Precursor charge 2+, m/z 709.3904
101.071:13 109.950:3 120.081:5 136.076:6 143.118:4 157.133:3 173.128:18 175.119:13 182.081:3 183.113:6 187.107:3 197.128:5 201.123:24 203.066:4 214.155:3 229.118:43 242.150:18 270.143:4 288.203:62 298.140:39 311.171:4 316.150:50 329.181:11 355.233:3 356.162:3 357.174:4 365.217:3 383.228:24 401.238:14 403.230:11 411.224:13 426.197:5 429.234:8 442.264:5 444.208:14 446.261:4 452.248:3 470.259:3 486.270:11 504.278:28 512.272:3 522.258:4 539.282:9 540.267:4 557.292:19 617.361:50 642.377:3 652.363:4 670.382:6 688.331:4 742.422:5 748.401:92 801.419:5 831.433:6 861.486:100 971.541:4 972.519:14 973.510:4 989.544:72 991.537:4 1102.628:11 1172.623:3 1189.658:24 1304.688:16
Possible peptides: {"IDSLQLMLTDLR": "99%"}
Modified residues: none
Chemical formula: C61H108N16O20S
Precursor error: +1.1 ppm
Bonds covered: 11 of 11
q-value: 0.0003
Stretches of unproven order: none
Annotation:
imm(Q) 101.07
y(1) 175.12
a(2) 201.12
internal DS 203.07
internal LQ-CO 214.16
b(2) 229.12
internal LQ 242.15
y(2) 288.20
b(3)-H2O 298.14
internal SLQ-H2O 311.17
b(3) 316.15
internal SLQ 329.18
internal LQL 355.23
a(4) 401.24
y(3) 403.23
b(4)-H2O 411.22
b(4) 429.23
internal SLQL 442.26
internal DSLQ 444.21
y(4)-H2O 486.27
y(4) 504.28
b(5)-H2O 539.28
b(5)-NH3 540.27
b(5) 557.29
y(5) 617.36
a(6) 642.38
b(6)-H2O 652.36
b(6) 670.38
y(6) 748.40
b(7) 801.42
y(7) 861.49
y(8)-H2O 971.54
y(8)-NH3 972.52
y(8) 989.54
y(9) 1102.63
y(10)-NH3 1172.62
y(10) 1189.66
y(11) 1304.69

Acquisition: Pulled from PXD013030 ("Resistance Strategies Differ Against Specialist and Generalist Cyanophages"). Sample conditions: organism: Synechococcus; treatment: cyanophage infection. Digestion was done with trypsin. Setup: Q Exactive, HCD.